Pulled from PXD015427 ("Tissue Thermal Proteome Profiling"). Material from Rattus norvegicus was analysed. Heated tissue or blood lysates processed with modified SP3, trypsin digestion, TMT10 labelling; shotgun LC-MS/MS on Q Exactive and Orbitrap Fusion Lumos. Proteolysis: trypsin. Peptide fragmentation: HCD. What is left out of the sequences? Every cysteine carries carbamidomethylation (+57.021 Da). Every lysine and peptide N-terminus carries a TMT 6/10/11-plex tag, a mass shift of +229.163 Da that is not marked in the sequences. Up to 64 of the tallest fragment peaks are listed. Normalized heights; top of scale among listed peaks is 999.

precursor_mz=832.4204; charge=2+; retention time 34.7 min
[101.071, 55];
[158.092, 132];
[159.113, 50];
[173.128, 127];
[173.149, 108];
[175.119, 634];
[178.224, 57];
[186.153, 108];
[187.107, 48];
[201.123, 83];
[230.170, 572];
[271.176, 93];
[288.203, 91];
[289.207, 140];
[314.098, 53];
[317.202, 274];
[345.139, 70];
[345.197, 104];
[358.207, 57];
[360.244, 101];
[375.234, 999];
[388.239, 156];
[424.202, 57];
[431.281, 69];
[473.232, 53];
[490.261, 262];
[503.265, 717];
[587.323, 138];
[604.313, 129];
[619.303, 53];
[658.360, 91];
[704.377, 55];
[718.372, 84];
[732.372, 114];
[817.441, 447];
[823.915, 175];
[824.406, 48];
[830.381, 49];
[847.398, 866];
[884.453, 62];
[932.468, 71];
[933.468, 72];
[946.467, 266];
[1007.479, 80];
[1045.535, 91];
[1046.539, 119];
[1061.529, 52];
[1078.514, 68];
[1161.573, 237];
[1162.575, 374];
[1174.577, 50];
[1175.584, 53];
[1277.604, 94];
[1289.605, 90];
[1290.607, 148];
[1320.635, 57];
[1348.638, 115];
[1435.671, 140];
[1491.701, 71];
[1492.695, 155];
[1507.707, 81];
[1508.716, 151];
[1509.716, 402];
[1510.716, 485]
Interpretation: SADTQDVVEDSLR
Probability: 99%
Alternatives: none found
Modifications: only the fixed ones
Molecular formula: C65[13C]4H115N18[15N]O28
Mass error: -0.1 ppm
Matched intensity: 67%
Bond coverage: 12 of 12
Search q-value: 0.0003
From protein: Thioredoxin-related transmembrane protein 4 (Tmx4, G3V912)
Location: 314-326
Neutral mass: 1662.826 Da
Interpreted peaks:
  101.071 Q immonium
  158.092 y1-NH3
  173.128 internal-SL-CO
  175.119 y1
  201.123 internal-SL
  230.170 tag ion
  271.176 y2-NH3
  288.203 y2
  289.207 a1
  317.202 b1
  345.139 internal-DTQ
  358.207 y3-NH3
  360.244 a2
  375.234 y3
  388.239 b2
  473.232 y4-NH3
  490.261 y4
  503.265 b3
  604.313 b4
  619.303 y5
  704.377 a5
  718.372 y6
  732.372 b5
  817.441 y7
  847.398 b6
  932.468 y8
  933.468 y8+i
  946.467 b7
  1045.535 b8
  1046.539 b8+i
  1161.573 y10
  1174.577 b9
  1175.584 b9+i
  1289.605 b10